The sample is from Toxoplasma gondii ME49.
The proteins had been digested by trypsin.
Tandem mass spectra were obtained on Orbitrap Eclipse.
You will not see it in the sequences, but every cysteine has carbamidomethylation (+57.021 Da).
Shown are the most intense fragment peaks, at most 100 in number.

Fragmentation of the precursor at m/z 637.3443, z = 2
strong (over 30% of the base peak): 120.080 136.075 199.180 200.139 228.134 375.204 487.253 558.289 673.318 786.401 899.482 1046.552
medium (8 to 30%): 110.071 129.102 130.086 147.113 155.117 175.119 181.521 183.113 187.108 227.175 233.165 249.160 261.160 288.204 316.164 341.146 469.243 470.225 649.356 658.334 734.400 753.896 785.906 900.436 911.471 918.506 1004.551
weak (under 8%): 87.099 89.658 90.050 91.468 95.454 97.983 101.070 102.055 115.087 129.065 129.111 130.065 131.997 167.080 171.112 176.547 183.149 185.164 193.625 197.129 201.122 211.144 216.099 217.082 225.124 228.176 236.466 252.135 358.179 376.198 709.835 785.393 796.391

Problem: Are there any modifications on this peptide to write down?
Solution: No, none.

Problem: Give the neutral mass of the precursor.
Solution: (m/z − 1.00728) × 2 = 1272.674 Da.

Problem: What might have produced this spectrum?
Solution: NLFLLDAPNEK
Match confidence: high

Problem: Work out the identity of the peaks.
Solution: immonium E at 102.055, immonium F at 120.080, y1-H2O at 129.102, y1-NH3 at 130.086, y1 at 147.113, int. LL-CO at 199.180, a2 at 200.139, int. LL at 227.175, b2 at 228.134, int. LL isotope at 228.176, int. LF-CO at 233.165, int. LF at 261.160, int. PNE at 341.146, b3-NH3 at 358.179, b3 at 375.204, y4-H2O at 469.243, y4-NH3 at 470.225, y4 at 487.253, y5 at 558.289, y6 at 673.318, y7 at 786.401, y8 at 899.482, y9 at 1046.552